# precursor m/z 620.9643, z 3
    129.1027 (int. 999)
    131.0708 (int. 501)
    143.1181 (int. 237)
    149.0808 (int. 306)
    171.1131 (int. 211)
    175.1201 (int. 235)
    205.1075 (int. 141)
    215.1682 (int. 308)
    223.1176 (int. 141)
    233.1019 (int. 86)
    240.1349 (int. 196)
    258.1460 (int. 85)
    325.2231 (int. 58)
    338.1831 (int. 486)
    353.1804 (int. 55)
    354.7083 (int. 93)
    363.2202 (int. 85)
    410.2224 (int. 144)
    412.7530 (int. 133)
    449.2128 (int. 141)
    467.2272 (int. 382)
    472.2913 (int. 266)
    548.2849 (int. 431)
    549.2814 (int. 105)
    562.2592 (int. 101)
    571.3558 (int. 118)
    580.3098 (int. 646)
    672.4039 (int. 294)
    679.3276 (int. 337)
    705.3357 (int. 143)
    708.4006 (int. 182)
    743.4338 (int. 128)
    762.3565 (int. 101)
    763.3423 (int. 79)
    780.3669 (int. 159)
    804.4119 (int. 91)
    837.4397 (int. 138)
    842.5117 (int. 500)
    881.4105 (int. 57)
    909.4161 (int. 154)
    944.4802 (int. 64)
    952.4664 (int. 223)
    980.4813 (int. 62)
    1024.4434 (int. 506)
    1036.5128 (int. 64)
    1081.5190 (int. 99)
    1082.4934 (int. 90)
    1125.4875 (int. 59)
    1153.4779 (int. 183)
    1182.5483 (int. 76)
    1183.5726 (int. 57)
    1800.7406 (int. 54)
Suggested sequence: RYEVMTEDEKIEYR 0.99
Mods: none; Monoisotopic mass: 1859.8724 Da; Share of listed intensity explained: 49%; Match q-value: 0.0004; Protein's organism: Plasmodium falciparum; Observed mass: 1859.871 Da; Order not fixed by the main ion series: R1-E3
Peak annotations:
mz,ion
175.1201,y1 +R
338.1831,y2 +Y
467.2272,y3 +E
580.3098,y4 +I
708.4006,y5 +K
354.7083,y5 2+
837.4397,y6 +E
952.4664,y7 +D
1081.5190,y8 +E
1182.5483,y9 +T
449.2128,b3 +RYE
548.2849,b4 +V
679.3276,b5 +M
780.3669,b6 +T
909.4161,b7 +E
1024.4434,b8 +D
1153.4779,b9 +E
762.3565,b12 2+ +KIE
410.2224,y6-H2O 2+
763.3423,b6-NH3
1125.4875,a9
240.1349,internal EK-H2O
258.1460,internal EK

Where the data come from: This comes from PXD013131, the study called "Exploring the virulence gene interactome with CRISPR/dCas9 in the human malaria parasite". The sample is from Plasmodium falciparum 3D7. Experimental condition: strain: 3D7. The protease used was trypsin. Spectra were acquired by HCD fragmentation; the instrument was Q Exactive HF-X.